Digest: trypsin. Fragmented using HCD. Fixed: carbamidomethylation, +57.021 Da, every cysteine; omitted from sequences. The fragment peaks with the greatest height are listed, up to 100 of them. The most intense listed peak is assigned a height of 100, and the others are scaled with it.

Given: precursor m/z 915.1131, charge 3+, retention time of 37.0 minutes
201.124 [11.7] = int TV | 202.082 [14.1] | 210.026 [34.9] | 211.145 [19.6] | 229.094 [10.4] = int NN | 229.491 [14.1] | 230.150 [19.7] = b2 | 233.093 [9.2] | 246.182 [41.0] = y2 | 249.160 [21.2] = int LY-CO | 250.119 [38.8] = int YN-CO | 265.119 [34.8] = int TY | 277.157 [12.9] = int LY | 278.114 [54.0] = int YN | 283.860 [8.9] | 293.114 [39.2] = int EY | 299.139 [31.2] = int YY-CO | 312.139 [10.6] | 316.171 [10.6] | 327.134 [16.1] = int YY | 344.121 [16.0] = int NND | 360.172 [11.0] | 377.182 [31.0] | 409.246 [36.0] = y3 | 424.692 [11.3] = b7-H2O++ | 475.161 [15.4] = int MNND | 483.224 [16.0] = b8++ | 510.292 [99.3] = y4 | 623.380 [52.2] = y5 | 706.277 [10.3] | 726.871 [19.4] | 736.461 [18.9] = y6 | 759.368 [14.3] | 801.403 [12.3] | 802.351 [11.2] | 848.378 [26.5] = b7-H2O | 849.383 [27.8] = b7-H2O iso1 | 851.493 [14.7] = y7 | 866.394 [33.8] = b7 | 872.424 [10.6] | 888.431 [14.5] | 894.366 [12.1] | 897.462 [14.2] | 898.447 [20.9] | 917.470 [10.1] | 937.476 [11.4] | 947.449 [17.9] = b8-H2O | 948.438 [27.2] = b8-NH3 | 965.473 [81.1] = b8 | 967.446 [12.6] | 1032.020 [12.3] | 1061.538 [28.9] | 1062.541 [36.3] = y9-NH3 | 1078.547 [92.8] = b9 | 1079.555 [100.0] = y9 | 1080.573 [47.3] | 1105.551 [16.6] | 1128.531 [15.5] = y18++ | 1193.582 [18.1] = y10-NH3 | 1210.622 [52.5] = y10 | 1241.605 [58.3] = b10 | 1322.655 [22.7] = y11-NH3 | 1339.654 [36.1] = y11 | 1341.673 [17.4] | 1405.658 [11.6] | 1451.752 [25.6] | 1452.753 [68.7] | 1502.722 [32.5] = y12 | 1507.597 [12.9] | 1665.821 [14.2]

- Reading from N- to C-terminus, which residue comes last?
  K, lysine.

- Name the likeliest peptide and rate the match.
  TKEEYNTVLYYEMNNDIITYVK - 99%

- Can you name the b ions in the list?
  b2, b7, b8, b9 and b10.

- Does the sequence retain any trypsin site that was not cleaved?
  1, C-terminal to K2.

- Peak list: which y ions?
  y2, y3, y4, y5, y6, y7, y9, y10, y11, y12 and y18.

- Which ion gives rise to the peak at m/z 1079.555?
  m/z 1079.555 is y9: the last 9 residues (NNDIITYVK), charge 1+.